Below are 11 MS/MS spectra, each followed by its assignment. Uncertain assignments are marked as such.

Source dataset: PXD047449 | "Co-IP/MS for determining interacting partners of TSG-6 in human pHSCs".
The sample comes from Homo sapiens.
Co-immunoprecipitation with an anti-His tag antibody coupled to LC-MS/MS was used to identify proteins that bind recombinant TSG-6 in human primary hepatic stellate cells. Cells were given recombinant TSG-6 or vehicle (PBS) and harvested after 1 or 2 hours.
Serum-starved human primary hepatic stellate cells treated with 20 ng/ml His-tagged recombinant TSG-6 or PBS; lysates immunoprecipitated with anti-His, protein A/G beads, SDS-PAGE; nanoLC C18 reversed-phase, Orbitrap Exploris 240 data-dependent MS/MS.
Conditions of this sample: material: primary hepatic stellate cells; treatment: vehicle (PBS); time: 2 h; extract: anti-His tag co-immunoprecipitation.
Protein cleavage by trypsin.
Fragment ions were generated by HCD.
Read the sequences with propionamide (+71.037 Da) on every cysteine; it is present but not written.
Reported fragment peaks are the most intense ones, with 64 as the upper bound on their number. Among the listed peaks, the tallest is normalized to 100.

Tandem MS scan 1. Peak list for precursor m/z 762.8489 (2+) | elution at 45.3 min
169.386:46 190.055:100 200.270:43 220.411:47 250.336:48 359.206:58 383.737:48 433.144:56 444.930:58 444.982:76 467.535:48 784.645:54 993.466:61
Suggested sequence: (ac)-M(ox)DQVMQFVEPSR (confidence 0.90)
Elemental formula: C64H101N17O22S2
Theoretical neutral mass: 1523.6749 Da
Share of listed intensity explained: 37%
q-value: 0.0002
Stretches of unproven order: D2-Q3, M5-E9, P10-R12
Labelled peaks: 190.055 b1, 359.206 y3, 433.144 b3, 993.466 y8

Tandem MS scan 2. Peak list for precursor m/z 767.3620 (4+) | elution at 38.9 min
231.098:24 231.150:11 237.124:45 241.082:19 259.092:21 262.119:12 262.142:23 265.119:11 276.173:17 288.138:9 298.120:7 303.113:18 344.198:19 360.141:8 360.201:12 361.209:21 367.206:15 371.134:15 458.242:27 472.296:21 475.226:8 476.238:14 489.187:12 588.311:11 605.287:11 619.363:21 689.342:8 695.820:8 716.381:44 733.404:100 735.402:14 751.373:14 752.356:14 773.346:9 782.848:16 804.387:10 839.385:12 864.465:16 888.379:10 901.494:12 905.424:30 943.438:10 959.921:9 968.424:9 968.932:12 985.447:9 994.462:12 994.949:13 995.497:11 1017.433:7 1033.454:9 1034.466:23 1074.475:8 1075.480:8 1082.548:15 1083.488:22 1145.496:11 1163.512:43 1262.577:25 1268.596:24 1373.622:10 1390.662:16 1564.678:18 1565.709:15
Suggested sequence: KFPVFNPATEEELCQVEEGDKEDVDK (confidence 0.99)
Elemental formula: C133H204N32O49S
Theoretical neutral mass: 3065.4176 Da
Share of listed intensity explained: 67%
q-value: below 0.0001
Stretches of unproven order: K1-F2, P3-V4, P7-A8, T9-E10, G19-K21, D25-K26
Labelled peaks: 231.098 internal TE, 241.082 internal EE-H2O, 259.092 internal EE, 262.119 internal FN, 262.142 y2, 276.173 b2, 288.138 internal LC, 303.113 internal CQ, 344.198 internal FPV, 360.141 internal TEE, 361.209 y3, 367.206 b6^2, 458.242 internal PVFN, 472.296 b4, 476.238 y4, 489.187 internal TEEE, 605.287 y5, 619.363 b5, 695.820 y12^2, 716.381 b6-NH3, 733.404 b6, 782.848 y13^2, 839.385 y14^2, 901.494 b8, 905.424 y8, 959.921 y16-NH3^2, 968.424 y16^2, 968.932 y16^2 isotope, 1017.433 y9-NH3, 1034.466 y9, 1074.475 y18-H2O^2, 1083.488 y18^2, 1145.496 y10-H2O, 1163.512 y10, 1262.577 y11, 1373.622 y12-NH3, 1564.678 y13

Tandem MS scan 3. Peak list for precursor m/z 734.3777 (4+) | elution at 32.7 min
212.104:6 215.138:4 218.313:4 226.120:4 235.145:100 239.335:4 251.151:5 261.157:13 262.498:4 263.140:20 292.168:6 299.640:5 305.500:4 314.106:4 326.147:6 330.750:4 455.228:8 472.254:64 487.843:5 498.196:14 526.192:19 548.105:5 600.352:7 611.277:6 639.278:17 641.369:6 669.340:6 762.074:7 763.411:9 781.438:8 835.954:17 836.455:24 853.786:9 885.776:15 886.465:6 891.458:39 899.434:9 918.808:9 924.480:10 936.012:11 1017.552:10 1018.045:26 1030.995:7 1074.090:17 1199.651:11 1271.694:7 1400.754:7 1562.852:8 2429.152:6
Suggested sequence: YVDSEGHLYTVPIREQGNIYKPNNK (confidence 0.90)
Elemental formula: C131H200N36O41
Theoretical neutral mass: 2933.4672 Da
Share of listed intensity explained: 61%
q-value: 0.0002
Stretches of unproven order: D3-G6, T10-V11, P12-I19, P22-N23, N24-K25
Labelled peaks: 212.104 internal PN, 235.145 a2, 251.151 internal HL, 261.157 y2, 263.140 b2, 292.168 y5-NH3^2, 326.147 internal PNN, 455.228 y4-NH3, 472.254 y4, 600.352 y5, 762.074 y19^3, 763.411 y6, 835.954 y14^2, 836.455 y14^2 isotope, 891.458 y23^3, 924.480 y24^3, 936.012 y16^2, 1017.552 y17^2, 1074.090 y18^2

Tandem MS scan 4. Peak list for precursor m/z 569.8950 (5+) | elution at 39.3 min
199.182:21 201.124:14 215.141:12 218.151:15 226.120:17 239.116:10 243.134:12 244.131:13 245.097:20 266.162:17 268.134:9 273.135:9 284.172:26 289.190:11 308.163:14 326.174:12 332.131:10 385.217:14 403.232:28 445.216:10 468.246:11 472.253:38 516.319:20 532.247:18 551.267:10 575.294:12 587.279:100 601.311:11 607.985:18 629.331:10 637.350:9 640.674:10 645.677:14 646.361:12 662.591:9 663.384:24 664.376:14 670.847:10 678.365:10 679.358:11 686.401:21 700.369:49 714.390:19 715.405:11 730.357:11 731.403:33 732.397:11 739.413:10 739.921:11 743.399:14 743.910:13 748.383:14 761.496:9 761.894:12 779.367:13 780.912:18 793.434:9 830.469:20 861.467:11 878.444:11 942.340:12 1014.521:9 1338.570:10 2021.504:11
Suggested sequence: M(ox)PSLSPIDKNWPSRPYLFLDSTHK (confidence 0.90)
Elemental formula: C130H197N33O37S
Theoretical neutral mass: 2844.4269 Da
Share of listed intensity explained: 35%
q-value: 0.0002
Stretches of unproven order: M1-P2, P6-W11, S13-F18, H23-K24
Labelled peaks: 245.097 b2, 266.162 y2-H2O, 284.172 y2, 326.174 internal PID, 332.131 b3, 385.217 y3, 445.216 b4, 468.246 b5-CH4SO, 472.253 y4, 532.247 b5, 587.279 y5, 601.311 internal PSRPY, 700.369 y6, 732.397 y12^2, 780.912 y13^2

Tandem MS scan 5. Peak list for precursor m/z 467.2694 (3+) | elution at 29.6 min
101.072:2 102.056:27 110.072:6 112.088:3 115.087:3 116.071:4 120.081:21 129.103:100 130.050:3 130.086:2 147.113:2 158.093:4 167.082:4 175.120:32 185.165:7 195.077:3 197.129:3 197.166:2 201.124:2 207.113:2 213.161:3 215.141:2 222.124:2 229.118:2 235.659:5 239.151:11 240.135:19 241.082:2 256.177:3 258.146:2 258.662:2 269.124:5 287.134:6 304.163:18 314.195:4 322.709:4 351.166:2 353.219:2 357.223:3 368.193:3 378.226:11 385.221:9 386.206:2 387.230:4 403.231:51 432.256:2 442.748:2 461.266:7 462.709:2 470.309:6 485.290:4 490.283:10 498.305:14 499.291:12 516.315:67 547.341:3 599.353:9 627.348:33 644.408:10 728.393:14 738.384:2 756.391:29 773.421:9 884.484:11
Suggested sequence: VRELEEKLVER (confidence 0.99)
Elemental formula: C60H106N18O20
Theoretical neutral mass: 1398.7831 Da
Share of listed intensity explained: 70%
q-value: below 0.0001
Stretches of unproven order: V1-R2
Labelled peaks: 102.056 Imm-E, 112.088 Imm-R-NH3, 158.093 y1-NH3, 175.120 y1, 185.165 internal LV-CO, 201.124 internal VE-CO, 213.161 internal LV, 229.118 internal VE, 239.151 b2-NH3, 240.135 internal EK-H2O, 256.177 b2, 258.146 internal EK, 258.662 y4^2, 287.134 y2-NH3, 304.163 y2, 314.195 y5-NH3^2, 322.709 y5^2, 357.223 a3, 368.193 b3-NH3, 378.226 y6-H2O^2, 385.221 b3, 386.206 y3-NH3, 387.230 y6^2, 403.231 y3, 442.748 b7^2, 461.266 precursor-H2O^3, 470.309 a4, 490.283 b8-H2O^2, 498.305 b4, 499.291 b8^2, 516.315 y4, 599.353 a5, 627.348 b5, 644.408 y5, 728.393 a6, 738.384 b6-H2O, 756.391 b6, 884.484 b7

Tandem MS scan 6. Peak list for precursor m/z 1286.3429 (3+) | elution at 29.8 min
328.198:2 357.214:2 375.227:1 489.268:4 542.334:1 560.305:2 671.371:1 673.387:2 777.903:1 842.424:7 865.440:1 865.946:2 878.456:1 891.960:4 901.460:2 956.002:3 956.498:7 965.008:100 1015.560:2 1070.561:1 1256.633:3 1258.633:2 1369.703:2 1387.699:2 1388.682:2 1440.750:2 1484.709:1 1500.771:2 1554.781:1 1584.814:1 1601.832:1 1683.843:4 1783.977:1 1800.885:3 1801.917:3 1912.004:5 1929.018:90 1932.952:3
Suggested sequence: SIIKPEWIRMFSTPELQRLISGDNAEIDLEDLK (confidence 0.60)
Labelled peaks: 357.214 y3-H2O, 375.227 y3, 891.960 y16-H2O^2, 956.002 b16-H2O^2, 956.498 y8-H2O, 965.008 b16^2, 1912.004 b16-NH3, 1929.018 b16

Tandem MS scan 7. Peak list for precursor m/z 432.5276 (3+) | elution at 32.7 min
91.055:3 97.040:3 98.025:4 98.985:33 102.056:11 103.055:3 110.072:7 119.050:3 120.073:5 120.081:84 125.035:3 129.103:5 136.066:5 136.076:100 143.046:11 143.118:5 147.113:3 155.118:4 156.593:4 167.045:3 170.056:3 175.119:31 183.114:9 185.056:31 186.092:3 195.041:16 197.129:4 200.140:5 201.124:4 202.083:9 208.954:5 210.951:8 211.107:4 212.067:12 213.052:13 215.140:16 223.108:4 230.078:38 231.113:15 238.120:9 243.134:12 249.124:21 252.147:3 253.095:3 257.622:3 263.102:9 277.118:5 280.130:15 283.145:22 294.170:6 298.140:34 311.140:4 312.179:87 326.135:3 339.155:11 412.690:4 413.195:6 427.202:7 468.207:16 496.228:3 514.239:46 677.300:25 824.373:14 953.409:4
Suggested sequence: QVDENWYEGR (confidence 0.80)
Labelled peaks: 102.056 Imm-E, 136.076 Imm-Y, 175.119 y1, 200.140 a2, 211.107 b2-NH3, 326.135 b3-NH3, 412.690 y6^2, 468.207 y7-H2O^2, 824.373 y6, 953.409 y7

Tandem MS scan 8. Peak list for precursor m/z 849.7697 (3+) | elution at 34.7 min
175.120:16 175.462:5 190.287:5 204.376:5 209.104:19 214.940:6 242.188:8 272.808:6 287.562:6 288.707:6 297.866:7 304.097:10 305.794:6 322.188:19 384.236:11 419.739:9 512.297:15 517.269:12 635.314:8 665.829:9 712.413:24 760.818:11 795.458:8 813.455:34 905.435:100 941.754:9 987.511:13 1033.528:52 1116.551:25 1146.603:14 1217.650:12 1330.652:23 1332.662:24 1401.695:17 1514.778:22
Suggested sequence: RQVQSLTCEVDALKGTNESLER (confidence 0.99)
Elemental formula: C104H179N33O39S
Theoretical neutral mass: 2546.2759 Da
Share of listed intensity explained: 78%
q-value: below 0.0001
Stretches of unproven order: R1-V3, S5-L6, G15-E21
Labelled peaks: 175.120 y1, 242.188 internal LK, 304.097 internal CE, 384.236 b3, 512.297 b4, 517.269 y9^2, 665.829 b11^2, 712.413 b6, 795.458 b7-H2O, 813.455 b7, 905.435 y8, 987.511 b8, 1033.528 y9, 1116.551 b9, 1146.603 y10, 1217.650 y11, 1330.652 b11, 1332.662 y12, 1401.695 b12, 1514.778 b13

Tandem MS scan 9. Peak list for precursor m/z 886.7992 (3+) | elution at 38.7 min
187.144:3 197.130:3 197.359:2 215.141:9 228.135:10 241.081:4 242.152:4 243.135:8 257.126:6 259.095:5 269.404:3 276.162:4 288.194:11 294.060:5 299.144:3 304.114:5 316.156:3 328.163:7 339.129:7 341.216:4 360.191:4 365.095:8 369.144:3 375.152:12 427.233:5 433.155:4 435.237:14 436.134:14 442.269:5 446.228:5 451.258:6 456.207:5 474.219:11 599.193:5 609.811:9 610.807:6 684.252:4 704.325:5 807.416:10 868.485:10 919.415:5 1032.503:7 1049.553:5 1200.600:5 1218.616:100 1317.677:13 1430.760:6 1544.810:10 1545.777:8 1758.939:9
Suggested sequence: ASTDVAGQAVTINLVPTEEQAKPYR (confidence 0.90)
Elemental formula: C115H188N32O40
Theoretical neutral mass: 2657.3661 Da
Share of listed intensity explained: 62%
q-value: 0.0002
Stretches of unproven order: A1-D4, A6-V10, T11-I12, P16-K22, P23-R25
Labelled peaks: 187.144 internal TI-CO, 197.130 internal VP, 215.141 internal TI, 228.135 internal IN, 241.081 internal EE-H2O, 257.126 internal AGQ, 259.095 internal EE, 304.114 internal STD, 328.163 internal AGQA, 341.216 internal INL, 375.152 b4, 435.237 y3, 442.269 internal TINL, 446.228 a5, 456.207 b5-H2O, 474.219 b5, 609.811 y10^2, 1200.600 y10-H2O, 1218.616 y10, 1317.677 y11, 1430.760 y12, 1544.810 y13, 1758.939 y15

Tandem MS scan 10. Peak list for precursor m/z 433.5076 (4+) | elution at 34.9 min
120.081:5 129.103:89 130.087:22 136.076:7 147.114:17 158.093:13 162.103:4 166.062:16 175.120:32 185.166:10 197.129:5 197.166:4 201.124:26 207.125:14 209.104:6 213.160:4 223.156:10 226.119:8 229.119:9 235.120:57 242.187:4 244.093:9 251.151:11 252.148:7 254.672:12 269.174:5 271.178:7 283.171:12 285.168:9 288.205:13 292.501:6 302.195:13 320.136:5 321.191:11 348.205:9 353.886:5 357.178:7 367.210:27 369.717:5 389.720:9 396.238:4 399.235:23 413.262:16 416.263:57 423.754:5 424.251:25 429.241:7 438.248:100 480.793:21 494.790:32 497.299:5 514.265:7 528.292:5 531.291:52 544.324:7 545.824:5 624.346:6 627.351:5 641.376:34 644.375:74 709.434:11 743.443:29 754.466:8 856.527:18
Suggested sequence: RAGKLDPHLVLDQLR (confidence 0.99)
Elemental formula: C76H131N25O21
Theoretical neutral mass: 1729.9951 Da
Share of listed intensity explained: 68%
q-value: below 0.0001
Stretches of unproven order: R1-G3, L5-D6
Labelled peaks: 158.093 y1-NH3, 175.120 y1, 185.166 internal LV-CO, 201.124 internal LD-CO, 207.125 internal PH-CO, 213.160 internal LV, 223.156 internal HL-CO, 229.119 internal LD, 235.120 internal PH, 242.187 internal KL, 244.093 internal DQ, 251.151 internal HL, 254.672 b5-H2O^2, 271.178 y2-NH3, 285.168 b3, 288.205 y2, 292.501 b8^3, 321.191 b6^2, 348.205 internal PHL, 357.178 internal LDQ, 369.717 b7^2, 396.238 b4-NH3, 399.235 y3-NH3, 413.262 b4, 416.263 y3, 438.248 b8^2, 494.790 b9^2, 497.299 y8^2, 514.265 y4-NH3, 531.291 y4, 544.324 b10^2, 545.824 y9^2, 624.346 b6-NH3, 627.351 y5-NH3, 641.376 b6, 644.375 y5, 743.443 y6, 856.527 y7

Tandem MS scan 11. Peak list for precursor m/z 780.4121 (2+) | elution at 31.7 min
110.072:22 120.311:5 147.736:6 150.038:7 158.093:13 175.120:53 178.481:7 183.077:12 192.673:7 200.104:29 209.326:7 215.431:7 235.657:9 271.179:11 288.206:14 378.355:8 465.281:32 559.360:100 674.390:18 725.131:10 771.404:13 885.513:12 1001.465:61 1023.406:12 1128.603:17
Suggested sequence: AQSQTDRVDLGTLR (confidence 0.90)
Elemental formula: C63H110N22O24
Theoretical neutral mass: 1558.8063 Da
Share of listed intensity explained: 76%
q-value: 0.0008
Stretches of unproven order: A1-Q2, S3-D6, R7-V8, L10-T12
Labelled peaks: 158.093 y1-NH3, 175.120 y1, 183.077 b2-NH3, 200.104 b2, 271.179 y2-NH3, 288.206 y2, 465.281 y8^2, 559.360 y5, 674.390 y6, 771.404 precursor-H2O^2, 1001.465 b9, 1128.603 y10-NH3